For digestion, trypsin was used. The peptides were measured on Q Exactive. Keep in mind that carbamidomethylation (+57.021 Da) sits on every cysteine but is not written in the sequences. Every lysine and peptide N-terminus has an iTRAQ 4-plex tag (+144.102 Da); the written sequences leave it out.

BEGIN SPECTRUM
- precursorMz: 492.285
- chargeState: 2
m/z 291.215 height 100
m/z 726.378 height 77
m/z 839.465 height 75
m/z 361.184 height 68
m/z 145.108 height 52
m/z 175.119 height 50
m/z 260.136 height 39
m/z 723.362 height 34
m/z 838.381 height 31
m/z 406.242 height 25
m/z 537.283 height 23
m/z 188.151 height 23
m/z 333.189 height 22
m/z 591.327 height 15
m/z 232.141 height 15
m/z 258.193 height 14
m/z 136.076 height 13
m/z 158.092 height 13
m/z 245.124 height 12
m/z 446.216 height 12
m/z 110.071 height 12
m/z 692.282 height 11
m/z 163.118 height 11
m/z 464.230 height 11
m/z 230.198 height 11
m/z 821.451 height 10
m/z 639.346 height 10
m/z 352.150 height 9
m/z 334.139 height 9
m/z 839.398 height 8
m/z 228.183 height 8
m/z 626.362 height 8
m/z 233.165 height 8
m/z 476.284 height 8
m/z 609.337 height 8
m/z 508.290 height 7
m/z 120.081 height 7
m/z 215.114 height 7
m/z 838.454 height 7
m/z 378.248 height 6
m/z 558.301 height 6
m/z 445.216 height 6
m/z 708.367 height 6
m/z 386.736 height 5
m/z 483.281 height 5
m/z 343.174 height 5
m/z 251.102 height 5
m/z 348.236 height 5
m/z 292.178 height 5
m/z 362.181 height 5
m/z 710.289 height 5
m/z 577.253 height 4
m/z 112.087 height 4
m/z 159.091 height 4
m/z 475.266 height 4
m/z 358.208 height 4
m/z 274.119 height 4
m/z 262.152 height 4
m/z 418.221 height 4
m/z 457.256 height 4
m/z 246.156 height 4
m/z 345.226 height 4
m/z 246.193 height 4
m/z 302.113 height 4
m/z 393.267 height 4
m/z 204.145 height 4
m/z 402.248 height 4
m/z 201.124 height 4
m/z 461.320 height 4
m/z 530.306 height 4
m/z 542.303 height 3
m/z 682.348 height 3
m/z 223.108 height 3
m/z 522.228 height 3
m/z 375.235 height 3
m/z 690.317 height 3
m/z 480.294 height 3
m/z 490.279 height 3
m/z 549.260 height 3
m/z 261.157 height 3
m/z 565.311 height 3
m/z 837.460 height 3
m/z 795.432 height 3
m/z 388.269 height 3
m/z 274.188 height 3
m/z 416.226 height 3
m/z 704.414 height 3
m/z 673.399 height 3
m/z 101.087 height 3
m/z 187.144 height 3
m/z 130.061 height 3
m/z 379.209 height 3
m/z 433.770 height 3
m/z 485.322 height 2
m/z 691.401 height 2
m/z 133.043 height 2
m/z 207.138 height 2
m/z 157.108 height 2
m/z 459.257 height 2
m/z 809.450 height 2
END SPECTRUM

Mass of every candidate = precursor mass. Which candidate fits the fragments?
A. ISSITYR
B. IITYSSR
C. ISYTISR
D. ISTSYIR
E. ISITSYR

C
b and y ion matches: 6 for A, 5 for B, 11 for C, 6 for D and 6 for E.

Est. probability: 85%
Not ruled out: ISYTLSR, probability 5%; LSYTISR, probability 5%
Labelled peaks (best match):
m/z 175.119: y1+
m/z 262.152: y2+
m/z 375.235: y3+
m/z 476.284: y4+
m/z 639.346: y5+
m/z 726.378: y6+
m/z 258.193: b1+
m/z 345.226: b2+
m/z 508.290: b3+
m/z 609.337: b4+
m/z 809.450: b6+
m/z 157.108: y1-H2O+
m/z 158.092: y1-NH3+
m/z 245.124: y2-NH3+
m/z 358.208: y3-NH3+
m/z 459.257: y4-NH3+
m/z 708.367: y6-H2O+
m/z 490.279: b3-H2O+
m/z 591.327: b4-H2O+
m/z 704.414: b5-H2O+
m/z 230.198: a1+
m/z 480.294: a3+
m/z 483.281: p-H2O++
m/z 334.139: int. SYT-H2O
m/z 352.150: int. SYT
m/z 112.087: imm. R-NH3
m/z 136.076: imm. Y
m/z 145.108: tag ion